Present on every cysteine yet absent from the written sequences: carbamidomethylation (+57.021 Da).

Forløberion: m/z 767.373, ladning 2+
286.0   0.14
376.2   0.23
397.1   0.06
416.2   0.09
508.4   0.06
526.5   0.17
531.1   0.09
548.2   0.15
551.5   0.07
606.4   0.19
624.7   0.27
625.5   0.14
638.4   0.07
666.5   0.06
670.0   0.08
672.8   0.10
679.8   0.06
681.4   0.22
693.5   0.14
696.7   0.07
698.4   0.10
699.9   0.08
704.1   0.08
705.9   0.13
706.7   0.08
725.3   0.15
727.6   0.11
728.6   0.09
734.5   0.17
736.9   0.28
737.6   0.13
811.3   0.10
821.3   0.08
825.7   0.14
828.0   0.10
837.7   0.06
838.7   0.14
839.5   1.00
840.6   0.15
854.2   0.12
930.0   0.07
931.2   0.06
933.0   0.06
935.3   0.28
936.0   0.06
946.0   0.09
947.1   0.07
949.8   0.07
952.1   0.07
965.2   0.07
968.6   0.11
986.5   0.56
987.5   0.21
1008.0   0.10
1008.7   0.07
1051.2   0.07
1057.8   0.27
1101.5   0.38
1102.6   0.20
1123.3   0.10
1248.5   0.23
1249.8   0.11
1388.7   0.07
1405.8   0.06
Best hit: [Carbamyl]-EIFDFSPEEHLK (90%)
Modified residues: carbamylation on the N-terminus
Molecular formula: C70H100N16O23
Backbone bonds with an ion: 7 of 11
Source protein: Nesprin-2 (SYNE2, Q8WXH0)
Taxon: Homo sapiens
Precursor neutral mass: 1532.731 Da
Peak annotations:
* 286.0 = b2
* 397.1 = y3
* 508.4 = y4-H2O
* 526.5 = y4
* 548.2 = b4
* 551.5 = y9 2+
* 638.4 = y5-NH3
* 681.4 = y11 2+
* 821.3 = y7-H2O
* 839.5 = y7
* 840.6 = y7 isotope
* 986.5 = y8
* 987.5 = y8 isotope
* 1008.7 = b8
* 1101.5 = y9
* 1102.6 = y9 isotope
* 1248.5 = y10

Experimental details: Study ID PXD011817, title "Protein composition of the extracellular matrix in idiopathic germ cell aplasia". Sample origin: Homo sapiens. Sample details: material: testis decellularized extracellular matrix; clinical group: idiopathic non-obstructive azoospermia; extract: urea/thiourea/CHAPS/Zwittergent solubilized ECM proteins, tryptic FASP digest. The peptides come from proteins digested with trypsin. Acquisition instrument: LTQ Orbitrap. MS2 resolution: low (0.5 m/z tolerance).